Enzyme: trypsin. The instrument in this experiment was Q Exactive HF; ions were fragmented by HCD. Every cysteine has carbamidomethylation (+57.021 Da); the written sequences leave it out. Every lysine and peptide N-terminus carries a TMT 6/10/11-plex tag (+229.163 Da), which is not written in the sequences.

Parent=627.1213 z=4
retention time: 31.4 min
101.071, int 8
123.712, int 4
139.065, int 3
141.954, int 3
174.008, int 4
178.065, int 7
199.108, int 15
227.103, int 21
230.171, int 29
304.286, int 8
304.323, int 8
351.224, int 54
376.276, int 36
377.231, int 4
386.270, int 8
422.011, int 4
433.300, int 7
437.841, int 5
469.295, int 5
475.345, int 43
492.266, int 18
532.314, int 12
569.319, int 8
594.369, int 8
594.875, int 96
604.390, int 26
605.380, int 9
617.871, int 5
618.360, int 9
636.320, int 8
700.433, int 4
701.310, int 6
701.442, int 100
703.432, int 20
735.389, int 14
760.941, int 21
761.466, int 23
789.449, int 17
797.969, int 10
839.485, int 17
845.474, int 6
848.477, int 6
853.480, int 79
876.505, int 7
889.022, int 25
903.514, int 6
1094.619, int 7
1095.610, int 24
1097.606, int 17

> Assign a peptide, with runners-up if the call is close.
RPLRPQVITDDGQVPEVK
Certainty: 99%

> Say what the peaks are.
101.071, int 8 [imm Q]
123.712, int 4 [n/a]
139.065, int 3 [n/a]
141.954, int 3 [n/a]
174.008, int 4 [n/a]
178.065, int 7 [n/a]
199.108, int 15 [internal PE-CO]
227.103, int 21 [internal PE]
230.171, int 29 [cleaved tag]
304.286, int 8 [n/a]
304.323, int 8 [n/a]
351.224, int 54 [y4++]
376.276, int 36 [y1]
377.231, int 4 [n/a]
386.270, int 8 [b1]
422.011, int 4 [n/a]
433.300, int 7 [n/a]
437.841, int 5 [n/a]
469.295, int 5 [b10+++]
475.345, int 43 [y2]
492.266, int 18 [n/a]
532.314, int 12 [n/a]
569.319, int 8 [b13+++]
594.369, int 8 [n/a]
594.875, int 96 [n/a]
604.390, int 26 [y3]
605.380, int 9 [n/a]
617.871, int 5 [n/a]
618.360, int 9 [n/a]
636.320, int 8 [n/a]
700.433, int 4 [n/a]
701.310, int 6 [n/a]
701.442, int 100 [y4]
703.432, int 20 [b10++]
735.389, int 14 [n/a]
760.941, int 21 [b11++]
761.466, int 23 [n/a]
789.449, int 17 [b12++]
797.969, int 10 [n/a]
839.485, int 17 [n/a]
845.474, int 6 [n/a]
848.477, int 6 [n/a]
853.480, int 79 [b13++]
876.505, int 7 [n/a]
889.022, int 25 [n/a]
903.514, int 6 [n/a]
1094.619, int 7 [n/a]
1095.610, int 24 [n/a]
1097.606, int 17 [n/a]

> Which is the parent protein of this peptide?
RCG37450, isoform CRA_a (rCG_37450, A6KHF3), residues 11 to 28; the same sequence is also encoded elsewhere (other genes: 1).

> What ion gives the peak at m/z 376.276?
Peak at m/z 376.276, assigned y1: the last residue (K), charge 1+.

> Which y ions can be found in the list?
y1, y2, y3 and y4.

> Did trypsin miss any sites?
No missed sites.